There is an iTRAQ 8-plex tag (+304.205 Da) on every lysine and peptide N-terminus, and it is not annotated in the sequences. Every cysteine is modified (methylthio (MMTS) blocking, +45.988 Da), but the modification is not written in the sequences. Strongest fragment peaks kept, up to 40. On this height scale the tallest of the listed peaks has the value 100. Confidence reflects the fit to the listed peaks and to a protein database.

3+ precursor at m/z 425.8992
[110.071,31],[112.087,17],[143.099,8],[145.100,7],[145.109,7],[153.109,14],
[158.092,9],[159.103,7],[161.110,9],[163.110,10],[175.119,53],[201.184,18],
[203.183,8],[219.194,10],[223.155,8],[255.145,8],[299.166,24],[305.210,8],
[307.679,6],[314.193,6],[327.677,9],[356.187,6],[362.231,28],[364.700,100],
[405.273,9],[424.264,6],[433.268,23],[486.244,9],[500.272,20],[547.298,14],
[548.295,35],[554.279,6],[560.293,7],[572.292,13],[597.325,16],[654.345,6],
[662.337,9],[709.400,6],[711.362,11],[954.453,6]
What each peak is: y1 +R 175.119 | y4++ +PWR 307.679 | y6++ +GG 364.700 | b1 +G 362.231 | b2 +A 433.268 | b3 +D 548.295 | b5 +GG 662.337 | y1-NH3 158.092 | y2-NH3 314.193 | y3-NH3 500.272 | y4-NH3 597.325 | y4-NH3++ 299.166 | y5-NH3 654.345 | y5-NH3++ 327.677 | y6-NH3 711.362 | y6-NH3++ 356.187 | a2 405.273 | imm R-NH3 112.087 | intact tag 305.210
Interpretation: GADGGPWRR (confident, 99%)
Modifications: only the fixed ones
Chemical formula: C48[13C]7H86N19[15N]O15
Matched intensity: 65%
Bonds covered: 5 of 8
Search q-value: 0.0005
Observed mass: 1274.676 Da
Order taken from the database: P6-R8

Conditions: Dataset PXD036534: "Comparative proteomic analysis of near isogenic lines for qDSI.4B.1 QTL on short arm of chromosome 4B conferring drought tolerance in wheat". In terms of species, the sample is from Triticum aestivum. The sample: strain: near-isogenic line pair qDSI.4B.1-8; material: flag leaf; time: 7 days after anthesis; fraction: 8. The protease used was trypsin. Run on Q Exactive HF.